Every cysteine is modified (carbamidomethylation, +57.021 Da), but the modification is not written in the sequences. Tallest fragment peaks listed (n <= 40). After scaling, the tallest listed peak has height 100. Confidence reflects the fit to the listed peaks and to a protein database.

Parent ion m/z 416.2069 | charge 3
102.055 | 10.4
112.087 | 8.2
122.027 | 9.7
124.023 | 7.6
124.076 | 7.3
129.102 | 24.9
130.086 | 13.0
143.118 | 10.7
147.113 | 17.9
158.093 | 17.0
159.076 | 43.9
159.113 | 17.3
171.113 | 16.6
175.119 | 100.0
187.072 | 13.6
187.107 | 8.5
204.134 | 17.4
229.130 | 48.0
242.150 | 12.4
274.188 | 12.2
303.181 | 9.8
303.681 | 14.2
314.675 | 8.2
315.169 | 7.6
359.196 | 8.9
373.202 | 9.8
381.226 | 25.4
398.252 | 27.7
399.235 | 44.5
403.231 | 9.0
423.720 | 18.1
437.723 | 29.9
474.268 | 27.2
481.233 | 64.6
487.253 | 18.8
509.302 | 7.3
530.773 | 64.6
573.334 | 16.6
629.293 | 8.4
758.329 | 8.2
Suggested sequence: DASVEEEGVRR
Chance of being right: 99%
Mods: none
Calculated mass: 1245.5949 Da
Bond coverage: 5 of 10
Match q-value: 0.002
Protein match: Cystatin-C (CST3, P01034)
Organism: Homo sapiens
Neutral mass: 1245.599 Da
Cleavage: one end was not made by the enzyme
Matched peaks: 102.055 imm. E | 112.087 imm. R-NH3 | 158.093 y1-NH3 | 159.076 a2 | 175.119 y1 | 187.072 b2 | 373.202 y6++ | 437.723 y7++ | 487.253 y8++ | 530.773 y9++

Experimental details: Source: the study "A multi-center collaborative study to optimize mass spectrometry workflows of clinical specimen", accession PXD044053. In terms of species, the sample is from Homo sapiens. The proteins had been digested by trypsin. MS2 fragmentation method: HCD.